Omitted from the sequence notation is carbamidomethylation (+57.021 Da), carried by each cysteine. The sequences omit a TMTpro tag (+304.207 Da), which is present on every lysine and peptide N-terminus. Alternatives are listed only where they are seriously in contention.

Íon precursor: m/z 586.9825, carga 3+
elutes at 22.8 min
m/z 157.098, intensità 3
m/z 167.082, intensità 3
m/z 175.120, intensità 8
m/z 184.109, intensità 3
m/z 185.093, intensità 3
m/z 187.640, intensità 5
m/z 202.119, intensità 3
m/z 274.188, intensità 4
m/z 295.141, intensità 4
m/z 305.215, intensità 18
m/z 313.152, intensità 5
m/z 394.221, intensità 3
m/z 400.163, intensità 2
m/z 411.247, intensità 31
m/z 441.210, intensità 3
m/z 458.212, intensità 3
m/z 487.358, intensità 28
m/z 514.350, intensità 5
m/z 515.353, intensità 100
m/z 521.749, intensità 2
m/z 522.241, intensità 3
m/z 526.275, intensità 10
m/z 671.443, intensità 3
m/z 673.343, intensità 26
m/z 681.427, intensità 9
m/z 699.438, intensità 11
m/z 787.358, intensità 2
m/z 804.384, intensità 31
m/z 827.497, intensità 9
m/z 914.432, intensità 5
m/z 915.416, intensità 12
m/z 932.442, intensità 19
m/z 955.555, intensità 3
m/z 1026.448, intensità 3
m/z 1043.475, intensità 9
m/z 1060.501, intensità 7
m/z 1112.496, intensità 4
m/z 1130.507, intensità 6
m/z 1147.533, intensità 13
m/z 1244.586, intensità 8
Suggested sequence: PLPSQQMFDHVR
Reliability: high, 99%
Formula: C72[13C]7H124N20[15N]2O21S | Precursor error: +2.8 ppm | Matched intensity: 95% | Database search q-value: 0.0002 | Taxon: Mus musculus | Precursor neutral mass: 1757.926 Da | Residues the ladder does not order: P1-L2
Assigned peaks:
m/z 157.098, intensità 3 int PS-CO
m/z 167.082, intensità 3 int PS-H2O
m/z 175.120, intensità 8 y1
m/z 184.109, intensità 3 ?
m/z 185.093, intensità 3 int PS
m/z 187.640, intensità 5 ?
m/z 202.119, intensità 3 ?
m/z 274.188, intensità 4 y2
m/z 295.141, intensità 4 int PSQ-H2O
m/z 305.215, intensità 18 tag ion
m/z 313.152, intensità 5 int PSQ
m/z 394.221, intensità 3 y3-NH3
m/z 400.163, intensità 2 int FDH
m/z 411.247, intensità 31 y3
m/z 441.210, intensità 3 int PSQQ
m/z 458.212, intensità 3 y7-NH3 2+
m/z 487.358, intensità 28 a2
m/z 514.350, intensità 5 ?
m/z 515.353, intensità 100 b2
m/z 521.749, intensità 2 y8-H2O 2+
m/z 522.241, intensità 3 y8-NH3 2+
m/z 526.275, intensità 10 y4
m/z 671.443, intensità 3 a4
m/z 673.343, intensità 26 y5
m/z 681.427, intensità 9 b4-H2O
m/z 699.438, intensità 11 b4
m/z 787.358, intensità 2 y6-NH3
m/z 804.384, intensità 31 y6
m/z 827.497, intensità 9 b5
m/z 914.432, intensità 5 y7-H2O
m/z 915.416, intensità 12 y7-NH3
m/z 932.442, intensità 19 y7
m/z 955.555, intensità 3 b6
m/z 1026.448, intensità 3 ?
m/z 1043.475, intensità 9 y8-NH3
m/z 1060.501, intensità 7 y8
m/z 1112.496, intensità 4 ?
m/z 1130.507, intensità 6 y9-NH3
m/z 1147.533, intensità 13 y9
m/z 1244.586, intensità 8 y10

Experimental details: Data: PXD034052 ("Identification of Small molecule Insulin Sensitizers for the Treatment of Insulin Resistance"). The biological source of the sample is Mus musculus. Sample conditions: multiplex: pooled TMTpro-16plex channels of mixed experimental conditions. The proteins had been digested by trypsin. Fragmentation by HCD; spectra measured on Orbitrap Eclipse.